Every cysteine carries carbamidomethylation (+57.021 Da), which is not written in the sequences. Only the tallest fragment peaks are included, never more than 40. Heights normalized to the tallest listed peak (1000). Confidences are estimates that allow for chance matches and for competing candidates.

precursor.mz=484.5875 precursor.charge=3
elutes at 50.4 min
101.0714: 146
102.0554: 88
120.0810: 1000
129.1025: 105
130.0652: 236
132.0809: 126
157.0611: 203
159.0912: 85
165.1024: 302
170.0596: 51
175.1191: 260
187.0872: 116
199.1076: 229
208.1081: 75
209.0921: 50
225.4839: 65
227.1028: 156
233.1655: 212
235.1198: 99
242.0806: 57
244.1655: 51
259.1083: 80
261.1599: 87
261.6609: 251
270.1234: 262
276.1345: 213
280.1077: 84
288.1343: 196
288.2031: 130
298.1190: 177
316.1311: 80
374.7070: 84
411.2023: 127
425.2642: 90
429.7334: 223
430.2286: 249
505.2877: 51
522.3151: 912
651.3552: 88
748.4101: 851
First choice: EWLFQPEPHLR (prob. 0.99)
Elemental formula: C69H98N18O17
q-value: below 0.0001
Source protein: Methylmalonyl-CoA mutase family protein (OGH68_25270, A0ABY6IBS6)
Position in protein: 200-210
Protein's organism: Streptomyces peucetius
Order not fixed by the main ion series: E1-W2, L3-Q5
Ions assigned: [(101.0714, "immonium Q"), (102.0554, "a1"), (120.0810, "immonium F"), (159.0912, "immonium W"), (175.1191, "y1"), (199.1076, "int. PE-CO"), (209.0921, "int. PE-H2O"), (227.1028, "int. PE"), (233.1655, "int. LF-CO"), (235.1198, "int. PH"), (261.1599, "int. LF"), (261.6609, "y4^2"), (276.1345, "int. FQ"), (288.1343, "a2"), (288.2031, "y2"), (298.1190, "b2-H2O"), (316.1311, "b2"), (374.7070, "y6^2"), (411.2023, "b3-H2O"), (425.2642, "y3"), (429.7334, "y7-H2O^2"), (430.2286, "y7-NH3^2"), (505.2877, "y4-NH3"), (522.3151, "y4"), (651.3552, "y5"), (748.4101, "y6")]

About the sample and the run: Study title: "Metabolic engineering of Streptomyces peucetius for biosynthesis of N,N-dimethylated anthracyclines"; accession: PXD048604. Taxon: Streptomyces peucetius subsp. caesius. Proteolysis: trypsin. Spectra from Q Exactive HF, fragmentation method HCD.